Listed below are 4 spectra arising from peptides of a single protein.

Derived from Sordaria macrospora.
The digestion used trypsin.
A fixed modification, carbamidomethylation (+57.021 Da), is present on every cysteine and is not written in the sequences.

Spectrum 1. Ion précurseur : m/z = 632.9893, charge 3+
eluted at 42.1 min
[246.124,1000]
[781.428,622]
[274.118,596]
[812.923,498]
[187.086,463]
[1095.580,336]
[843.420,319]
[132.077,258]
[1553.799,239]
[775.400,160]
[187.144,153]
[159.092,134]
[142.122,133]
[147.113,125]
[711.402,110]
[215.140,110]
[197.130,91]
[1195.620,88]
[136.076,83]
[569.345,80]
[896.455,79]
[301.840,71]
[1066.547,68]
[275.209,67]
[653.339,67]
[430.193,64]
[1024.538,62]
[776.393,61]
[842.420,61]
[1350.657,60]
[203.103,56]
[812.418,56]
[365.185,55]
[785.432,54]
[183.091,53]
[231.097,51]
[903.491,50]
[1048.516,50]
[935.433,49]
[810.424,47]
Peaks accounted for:
- 147.113: y1
- 275.209: y2
- 569.345: y4
- 781.428: y6
- 896.455: y7
- 1024.538: y8
- 1095.580: y9
- 812.418: y14++
- 274.118: b2
- 653.339: y11-NH3++
- 246.124: a2
- 203.103: TE-CO internal
- 231.097: TE internal
- 430.193: ATEQ internal
- 159.092: imm. W
Best match: SWATEQVAKDPDFFKK
How sure: very strong, 99%

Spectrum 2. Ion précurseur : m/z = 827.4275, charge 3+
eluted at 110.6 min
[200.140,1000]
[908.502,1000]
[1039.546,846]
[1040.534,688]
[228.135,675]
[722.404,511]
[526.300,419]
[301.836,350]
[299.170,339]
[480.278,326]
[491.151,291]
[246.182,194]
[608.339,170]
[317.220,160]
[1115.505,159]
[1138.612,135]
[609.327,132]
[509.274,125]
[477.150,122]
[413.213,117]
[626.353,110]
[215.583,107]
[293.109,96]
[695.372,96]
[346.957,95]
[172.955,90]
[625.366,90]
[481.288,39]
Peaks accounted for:
- 246.182: y2
- 317.220: y3
- 480.278: y4
- 609.327: y5
- 722.404: y6
- 908.502: y8
- 1039.546: y9
- 1138.612: y10
- 228.135: b2
- 299.170: b3
- 413.213: b4
- 526.300: b5
- 625.366: b6
- 1115.505: b10
- 509.274: b5-NH3
- 608.339: b6-NH3
- 200.140: a2
- 491.151: CNTD internal
Best match: NIANLVCNTDLNVMSVIEYAVK
How sure: strong, 90%

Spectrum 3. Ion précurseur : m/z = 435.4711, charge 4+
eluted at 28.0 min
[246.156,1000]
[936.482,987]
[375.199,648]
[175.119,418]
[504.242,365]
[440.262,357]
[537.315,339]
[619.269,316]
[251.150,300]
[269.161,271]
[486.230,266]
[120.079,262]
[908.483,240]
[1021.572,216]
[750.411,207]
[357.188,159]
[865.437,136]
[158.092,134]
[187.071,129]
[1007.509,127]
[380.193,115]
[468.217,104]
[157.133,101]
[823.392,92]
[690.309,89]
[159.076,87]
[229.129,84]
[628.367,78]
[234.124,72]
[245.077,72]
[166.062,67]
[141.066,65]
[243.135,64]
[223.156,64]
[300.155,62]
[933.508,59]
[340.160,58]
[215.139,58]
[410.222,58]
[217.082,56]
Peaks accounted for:
- 175.119: y1
- 246.156: y2
- 375.199: y3
- 504.242: y4
- 619.269: y5
- 690.309: y6
- 251.150: b2
- 380.193: b3
- 750.411: b6
- 865.437: b7
- 936.482: b8
- 158.092: y1-NH3
- 229.129: y2-NH3
- 357.188: y3-H2O
- 486.230: y4-H2O
- 223.156: a2
- 908.483: a8
- 159.076: DA-CO internal
- 187.071: DA internal
- 215.139: EL-CO internal
- 217.082: DE-CO internal
- 243.135: EL internal
- 245.077: DE internal
- 300.155: LDA internal
Best match: LHEKELDAIADEEAR
How sure: very strong, 99%

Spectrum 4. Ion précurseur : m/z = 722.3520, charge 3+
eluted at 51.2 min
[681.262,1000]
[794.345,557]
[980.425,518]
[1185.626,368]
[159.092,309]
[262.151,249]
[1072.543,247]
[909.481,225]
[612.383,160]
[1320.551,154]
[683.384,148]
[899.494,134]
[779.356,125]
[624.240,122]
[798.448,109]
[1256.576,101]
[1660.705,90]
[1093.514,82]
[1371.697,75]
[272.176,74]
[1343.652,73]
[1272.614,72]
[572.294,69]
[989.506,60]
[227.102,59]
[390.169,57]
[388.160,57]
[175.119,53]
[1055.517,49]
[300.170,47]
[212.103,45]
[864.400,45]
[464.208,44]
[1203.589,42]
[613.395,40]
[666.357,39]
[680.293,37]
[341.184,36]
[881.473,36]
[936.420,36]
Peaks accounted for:
- 175.119: y1
- 262.151: y2
- 464.208: y4
- 624.240: y5
- 681.262: y6
- 794.345: y7
- 980.425: y8
- 1093.514: y9
- 1256.576: y10
- 683.384: b7
- 909.481: b9
- 1072.543: b10
- 1185.626: b11
- 1371.697: b12
- 666.357: b7-NH3
- 1055.517: b10-NH3
- 212.103: NP internal
- 227.102: PE internal
- 272.176: LW-CO internal
- 300.170: LW internal
- 390.169: PEY internal
- 159.092: imm. W
Best match: KLAAGQNPEYLWIGCSDSR
How sure: very strong, 99%
Probably co-isolated: SYHLTFNPPKEAMKDDITGEPLVQR/4 at m/z 722.37, with b3 388.160, y5 612.383, y7 798.448, y8 899.494

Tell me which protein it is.
Carbonic anhydrase (cas2, C1L336).

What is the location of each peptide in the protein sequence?
SWATEQVAKDPDFFKK (86-101), KLAAGQNPEYLWIGCSDSR (101-119), NIANLVCNTDLNVMSVIEYAVK (138-159), LHEKELDAIADEEAR (202-216).

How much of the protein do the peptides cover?
That is 71 of 284 residues, so 25%.